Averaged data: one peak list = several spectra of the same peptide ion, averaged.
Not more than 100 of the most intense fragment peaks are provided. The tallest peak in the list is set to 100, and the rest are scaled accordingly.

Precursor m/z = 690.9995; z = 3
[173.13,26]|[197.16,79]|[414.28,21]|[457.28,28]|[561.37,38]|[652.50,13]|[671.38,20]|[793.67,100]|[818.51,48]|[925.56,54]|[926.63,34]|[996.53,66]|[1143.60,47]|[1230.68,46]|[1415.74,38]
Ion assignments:
- 793.67: y15++
- 996.53: y9
- 925.56: y8
- 1143.60: y10
- 1230.68: y11
- 1415.74: y13
- 561.37: y5
- 926.63: y8 M+1
- 671.38: y6-H2O
Assignment: EIN[Deamidated]GAGINASFAVHQDVDGR 65%; else EINGAGIN[Deamidated]ASFAVHQDVDGR 25%
Too few site-determining ions to place the modification firmly.

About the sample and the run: The material is from Zea mays. Fragmented by HCD. Fragments were measured at unit resolution, so match them within 0.5 m/z.